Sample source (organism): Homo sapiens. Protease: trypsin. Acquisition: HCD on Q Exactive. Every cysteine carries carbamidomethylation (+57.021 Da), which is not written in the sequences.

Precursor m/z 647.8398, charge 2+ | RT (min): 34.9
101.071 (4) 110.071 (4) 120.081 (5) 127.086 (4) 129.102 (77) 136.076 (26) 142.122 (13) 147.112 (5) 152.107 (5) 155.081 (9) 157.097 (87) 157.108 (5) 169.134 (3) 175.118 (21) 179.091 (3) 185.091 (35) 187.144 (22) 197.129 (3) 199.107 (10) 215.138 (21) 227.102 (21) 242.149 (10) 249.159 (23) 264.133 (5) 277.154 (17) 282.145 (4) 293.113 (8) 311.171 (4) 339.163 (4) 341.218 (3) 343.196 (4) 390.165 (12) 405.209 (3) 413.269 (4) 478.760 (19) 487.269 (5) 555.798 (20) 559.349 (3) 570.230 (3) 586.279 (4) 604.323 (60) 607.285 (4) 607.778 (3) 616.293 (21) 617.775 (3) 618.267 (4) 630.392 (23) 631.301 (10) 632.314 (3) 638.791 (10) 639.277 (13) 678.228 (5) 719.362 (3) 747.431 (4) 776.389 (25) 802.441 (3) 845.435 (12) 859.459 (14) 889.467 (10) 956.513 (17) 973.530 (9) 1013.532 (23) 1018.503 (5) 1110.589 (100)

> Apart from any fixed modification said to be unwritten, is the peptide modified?
Nope.

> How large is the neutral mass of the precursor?
It comes to 1293.665 Da, via (m/z − 1.00728) × 2.

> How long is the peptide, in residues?
Residues: 14.

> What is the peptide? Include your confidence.
- SPPGPGGDASLLAR [confident, 99%]

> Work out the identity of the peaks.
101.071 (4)[n/a] 110.071 (4)[n/a] 120.081 (5)[n/a] 127.086 (4)[PG-28 internal] 129.102 (77)[n/a] 136.076 (26)[n/a] 142.122 (13)[n/a] 147.112 (5)[n/a] 152.107 (5)[n/a] 155.081 (9)[PG internal] 157.097 (87)[a2] 157.108 (5)[y1-18] 169.134 (3)[n/a] 175.118 (21)[y1] 179.091 (3)[n/a] 185.091 (35)[b2] 187.144 (22)[n/a] 197.129 (3)[n/a] 199.107 (10)[n/a] 215.138 (21)[n/a] 227.102 (21)[n/a] 242.149 (10)[n/a] 249.159 (23)[n/a] 264.133 (5)[b3-18] 277.154 (17)[n/a] 282.145 (4)[b3] 293.113 (8)[n/a] 311.171 (4)[a4] 339.163 (4)[b4] 341.218 (3)[n/a] 343.196 (4)[n/a] 390.165 (12)[n/a] 405.209 (3)[n/a] 413.269 (4)[n/a] 478.760 (19)[y10^2] 487.269 (5)[n/a] 555.798 (20)[y12^2] 559.349 (3)[y5] 570.230 (3)[n/a] 586.279 (4)[n/a] 604.323 (60)[y13^2] 607.285 (4)[n/a] 607.778 (3)[n/a] 616.293 (21)[n/a] 617.775 (3)[n/a] 618.267 (4)[n/a] 630.392 (23)[y6] 631.301 (10)[n/a] 632.314 (3)[n/a] 638.791 (10)[n/a] 639.277 (13)[n/a] 678.228 (5)[n/a] 719.362 (3)[n/a] 747.431 (4)[n/a] 776.389 (25)[n/a] 802.441 (3)[y8] 845.435 (12)[n/a] 859.459 (14)[y9] 889.467 (10)[n/a] 956.513 (17)[y10] 973.530 (9)[n/a] 1013.532 (23)[y11] 1018.503 (5)[n/a] 1110.589 (100)[y12]

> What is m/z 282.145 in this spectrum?
The peak at m/z 282.145 is the ion b3, which here means the first 3 residues (SPP), charge 1+.